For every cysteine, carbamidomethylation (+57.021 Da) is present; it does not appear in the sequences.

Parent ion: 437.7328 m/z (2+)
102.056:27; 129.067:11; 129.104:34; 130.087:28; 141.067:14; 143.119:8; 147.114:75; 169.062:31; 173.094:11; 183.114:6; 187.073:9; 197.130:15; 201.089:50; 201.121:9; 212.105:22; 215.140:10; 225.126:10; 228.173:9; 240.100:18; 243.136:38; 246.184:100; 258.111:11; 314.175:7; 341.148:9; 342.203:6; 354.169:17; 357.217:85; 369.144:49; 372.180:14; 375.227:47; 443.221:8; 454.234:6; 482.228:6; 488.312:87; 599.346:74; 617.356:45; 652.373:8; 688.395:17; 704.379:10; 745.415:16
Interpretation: EGAEIEVK [99%]
Formula: C37H63N9O15 | Monoisotopic mass: 873.4444 Da | Intensity explained: 90% | Bond coverage: 7 of 7 | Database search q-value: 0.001 | Neutral mass: 873.451 Da | Order taken from the database: none
Assignments:
102.056:27 a1; 129.067:11 int(GA); 129.104:34 y1-H2O; 130.087:28 y1-NH3; 141.067:14 ?; 143.119:8 ?; 147.114:75 y1; 169.062:31 b2-H2O; 173.094:11 int(AE-CO); 183.114:6 ?; 187.073:9 b2; 197.130:15 ?; 201.089:50 int(AE); 201.121:9 ?; 212.105:22 ?; 215.140:10 int(EI-CO); 225.126:10 int(EI-H2O); 228.173:9 y2-H2O; 240.100:18 b3-H2O; 243.136:38 int(EI); 246.184:100 y2; 258.111:11 b3; 314.175:7 int(AEI); 341.148:9 ?; 342.203:6 int(IEV); 354.169:17 int(EIE-H2O); 357.217:85 y3-H2O; 369.144:49 b4-H2O; 372.180:14 int(EIE); 375.227:47 y3; 443.221:8 int(AEIE); 454.234:6 ?; 482.228:6 b5-H2O; 488.312:87 y4; 599.346:74 y5-H2O; 617.356:45 y5; 652.373:8 ?; 688.395:17 y6; 704.379:10 ?; 745.415:16 y7

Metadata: Proteins were subjected to digestion with trypsin. How were the spectra acquired? On Orbitrap Fusion Lumos, using HCD.